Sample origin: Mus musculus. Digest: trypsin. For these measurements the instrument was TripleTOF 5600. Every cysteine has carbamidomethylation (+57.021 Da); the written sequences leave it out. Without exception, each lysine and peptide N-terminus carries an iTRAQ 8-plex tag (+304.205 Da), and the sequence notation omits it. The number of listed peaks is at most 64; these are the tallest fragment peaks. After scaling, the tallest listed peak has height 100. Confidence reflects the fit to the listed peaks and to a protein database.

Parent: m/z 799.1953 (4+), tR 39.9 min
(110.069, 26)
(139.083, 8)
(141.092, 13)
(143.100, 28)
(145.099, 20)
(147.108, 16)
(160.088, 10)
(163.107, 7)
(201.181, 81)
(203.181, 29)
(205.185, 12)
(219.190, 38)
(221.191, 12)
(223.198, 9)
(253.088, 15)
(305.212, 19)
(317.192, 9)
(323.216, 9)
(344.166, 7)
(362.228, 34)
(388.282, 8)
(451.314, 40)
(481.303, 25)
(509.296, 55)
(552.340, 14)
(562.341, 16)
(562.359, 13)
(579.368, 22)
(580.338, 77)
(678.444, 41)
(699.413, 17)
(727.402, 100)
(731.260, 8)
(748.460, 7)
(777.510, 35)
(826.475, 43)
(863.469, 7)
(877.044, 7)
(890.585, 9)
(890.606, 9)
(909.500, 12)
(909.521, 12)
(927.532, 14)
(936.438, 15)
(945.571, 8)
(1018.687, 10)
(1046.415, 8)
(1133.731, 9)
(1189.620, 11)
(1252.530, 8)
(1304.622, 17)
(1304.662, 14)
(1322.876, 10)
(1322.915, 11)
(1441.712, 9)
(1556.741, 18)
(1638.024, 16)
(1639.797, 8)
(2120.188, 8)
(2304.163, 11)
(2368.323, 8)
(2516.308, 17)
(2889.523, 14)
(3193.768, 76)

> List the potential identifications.
1. GFAFVTFDDHDTVDKIVVQK [near certain, 99%]

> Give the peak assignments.
y1	451.31
y2	579.37
y3	678.44
y4	777.51
y5	890.61
y6	1322.92
y9	1638.02
y10++	877.04
y11++	945.57
y13	2120.19
y15	2368.32
b1	362.23
b2	509.30
b3	580.34
b4	727.40
b5	826.48
b6	927.53
b8	1189.62
b9	1304.66
b10	1441.71
b11	1556.74
b14++	936.44
b15	2304.16
b17	2516.31
y2-NH3	562.36
b6-H2O	909.52
b12-H2O	1639.80
a2	481.30
a3	552.34
a4	699.41
prec	3193.77
imm(H)	110.07
cleaved tag	305.21

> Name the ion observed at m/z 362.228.
m/z 362.228 is identified as b1, representing the first residue (G), charge 1+.

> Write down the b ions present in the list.
b1, b2, b3, b4, b5, b6, b8, b9, b10, b11, b14, b15 and b17.

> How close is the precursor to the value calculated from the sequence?
The theoretical value, m/z 799.1970, yields a relative error of -2.1 ppm.